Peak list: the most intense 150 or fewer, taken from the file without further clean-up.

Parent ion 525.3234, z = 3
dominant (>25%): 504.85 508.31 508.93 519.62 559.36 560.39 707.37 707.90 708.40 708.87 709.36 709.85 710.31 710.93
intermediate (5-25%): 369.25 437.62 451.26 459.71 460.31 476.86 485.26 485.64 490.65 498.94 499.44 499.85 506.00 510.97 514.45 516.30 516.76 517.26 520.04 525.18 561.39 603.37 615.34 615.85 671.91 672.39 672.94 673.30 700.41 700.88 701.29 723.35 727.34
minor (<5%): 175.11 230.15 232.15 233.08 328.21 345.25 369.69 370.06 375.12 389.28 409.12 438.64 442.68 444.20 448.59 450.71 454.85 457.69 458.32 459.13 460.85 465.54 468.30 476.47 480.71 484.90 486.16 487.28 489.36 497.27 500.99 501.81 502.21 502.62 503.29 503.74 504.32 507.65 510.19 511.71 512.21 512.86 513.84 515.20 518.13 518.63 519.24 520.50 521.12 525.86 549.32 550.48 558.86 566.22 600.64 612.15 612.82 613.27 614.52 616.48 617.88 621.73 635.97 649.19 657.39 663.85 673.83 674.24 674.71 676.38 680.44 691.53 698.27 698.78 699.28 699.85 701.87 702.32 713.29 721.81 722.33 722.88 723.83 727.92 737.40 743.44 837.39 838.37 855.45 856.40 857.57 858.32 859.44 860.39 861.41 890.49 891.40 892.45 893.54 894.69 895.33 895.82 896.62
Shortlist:
1. [TMTpro]-K[TMTpro]YDTILGR: 0.99
Modified residues: a TMTpro tag on the N-terminus and a TMTpro tag on K1 | Molecular formula: C59[13C]14H122N14[15N]4O19 | Theoretical neutral mass: 1572.9485 Da | Termini: one end was not made by the enzyme
Explained peaks:
508.31: b3++
709.36: a1
559.36: y5
519.62: p-H2O+++
672.39: b6++
451.26: b2++
700.41: b7++
615.85: b5++
458.32: y4
232.15: y2
837.39: y7

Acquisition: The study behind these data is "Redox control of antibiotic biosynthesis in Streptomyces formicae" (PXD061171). The sample was obtained from Streptomyces formicae. The protein sample was treated with trypsin for digestion. Run on Orbitrap Eclipse, fragmented with CID. Fragments were measured at unit resolution, so match them within 0.5 m/z.